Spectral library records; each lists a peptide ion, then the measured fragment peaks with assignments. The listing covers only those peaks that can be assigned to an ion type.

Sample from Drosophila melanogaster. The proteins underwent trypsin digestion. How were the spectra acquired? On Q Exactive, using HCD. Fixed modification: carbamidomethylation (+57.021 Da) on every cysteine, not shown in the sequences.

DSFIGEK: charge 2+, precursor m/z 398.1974
	<p m="102.055" h="5.1"/> [Imm-E]
	<p m="120.081" h="100.0"/> [Imm-F]
	<p m="129.102" h="31.1"/> [y1-H2O]
	<p m="130.086" h="27.8"/> [y1-NH3]
	<p m="143.118" h="2.8"/> [internal-IG-CO]
	<p m="147.113" h="44.6"/> [y1]
	<p m="159.077" h="7.0"/> [internal-GE-CO]
	<p m="171.113" h="5.9"/> [internal-IG]
	<p m="175.071" h="36.3"/> [a2]
	<p m="185.055" h="4.3"/> [b2-H2O]
	<p m="187.072" h="6.5"/> [internal-GE]
	<p m="203.066" h="8.9"/> [b2]
	<p m="207.113" h="14.1"/> [internal-SF-CO]
	<p m="233.165" h="16.8"/> [internal-FI-CO]
	<p m="235.107" h="3.4"/> [internal-SF]
	<p m="258.145" h="13.9"/> [y2-H2O]
	<p m="261.160" h="5.6"/> [internal-FI]
	<p m="276.155" h="8.5"/> [y2]
	<p m="300.156" h="2.3"/> [internal-IGE]
	<p m="315.164" h="3.0"/> [y3-H2O]
	<p m="318.182" h="4.8"/> [internal-FIG]
	<p m="332.123" h="2.8"/> [b3-H2O]
	<p m="333.177" h="49.7"/> [y3]
	<p m="446.261" h="26.3"/> [y4]
	<p m="593.329" h="8.0"/> [y5]
Estimated confidence: 99%

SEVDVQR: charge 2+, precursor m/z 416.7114
	<p m="112.088" h="9.9"/> [Imm-R-NH3]
	<p m="158.093" h="24.4"/> [y1-NH3]
	<p m="175.119" h="100.0"/> [y1]
	<p m="189.087" h="42.0"/> [a2]
	<p m="199.072" h="8.7"/> [b2-H2O]
	<p m="217.082" h="17.6"/> [b2]
	<p m="286.155" h="8.2"/> [y2-NH3]
	<p m="402.246" h="25.2"/> [y3]
	<p m="517.276" h="10.2"/> [y4]
	<p m="616.347" h="7.8"/> [y5]
Estimated confidence: 90%

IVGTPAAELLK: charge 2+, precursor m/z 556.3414
	<p m="102.055" h="5.8"/> [Imm-E]
	<p m="129.102" h="53.2"/> [y1-H2O]
	<p m="130.086" h="8.3"/> [y1-NH3]
	<p m="147.113" h="18.4"/> [y1]
	<p m="185.165" h="100.0"/> [a2]
	<p m="213.160" h="32.0"/> [b2]
	<p m="240.134" h="20.4"/> [internal-PAA]
	<p m="258.145" h="9.1"/> [internal-VGT]
	<p m="260.196" h="8.8"/> [y2]
	<p m="270.181" h="12.3"/> [b3]
	<p m="272.123" h="6.6"/> [internal-AAE]
	<p m="314.170" h="9.4"/> [internal-AEL]
	<p m="341.181" h="7.1"/> [internal-TPAA]
	<p m="369.176" h="36.7"/> [internal-PAAE]
	<p m="371.227" h="7.6"/> [b4]
	<p m="373.282" h="10.0"/> [y3]
	<p m="482.261" h="25.5"/> [internal-PAAEL]
	<p m="502.325" h="7.4"/> [y4]
	<p m="573.364" h="9.8"/> [y5]
	<p m="595.342" h="5.6"/> [internal-PAAELL]
	<p m="644.398" h="5.4"/> [y6]
	<p m="741.450" h="28.0"/> [y7]
	<p m="881.510" h="4.8"/> [y9-H2O]
	<p m="899.520" h="12.5"/> [y9]
Estimated confidence: 99%

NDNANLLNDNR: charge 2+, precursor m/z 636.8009
	<p m="112.087" h="9.2"/> [Imm-R-NH3]
	<p m="158.093" h="24.4"/> [y1-NH3]
	<p m="175.119" h="62.2"/> [y1]
	<p m="202.083" h="18.8"/> [a2]
	<p m="212.067" h="12.2"/> [b2-H2O]
	<p m="230.078" h="50.2"/> [b2]
	<p m="272.134" h="26.0"/> [y2-NH3]
	<p m="289.162" h="100.0"/> [y2]
	<p m="344.120" h="19.0"/> [b3]
	<p m="415.158" h="11.8"/> [b4]
	<p m="518.232" h="32.7"/> [y4]
	<p m="631.319" h="39.5"/> [y5]
	<p m="744.398" h="22.7"/> [y6]
	<p m="841.422" h="13.0"/> [y7-NH3]
	<p m="858.437" h="28.3"/> [y7]
	<p m="929.477" h="9.6"/> [y8]
	<p m="1043.524" h="13.0"/> [y9]
Estimated confidence: 99%

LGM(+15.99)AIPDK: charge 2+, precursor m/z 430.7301
	<p m="129.102" h="39.9"/> [y1-H2O]
	<p m="130.087" h="32.1"/> [y1-NH3]
	<p m="143.118" h="15.8"/> [a2]
	<p m="147.113" h="44.6"/> [y1]
	<p m="171.113" h="15.8"/> [b2]
	<p m="244.132" h="5.6"/> [y2-H2O]
	<p m="262.139" h="29.6"/> [y2]
	<p m="276.102" h="35.9"/> [internal-GM(+15.99)A]
	<p m="318.145" h="8.2"/> [b3]
	<p m="325.188" h="6.7"/> [b4-CH4SO]
	<p m="341.182" h="10.4"/> [y3-H2O]
	<p m="359.192" h="100.0"/> [y3]
	<p m="683.367" h="5.3"/> [y7-CH4SO]
	<p m="747.371" h="5.6"/> [y7]
Estimated confidence: 99%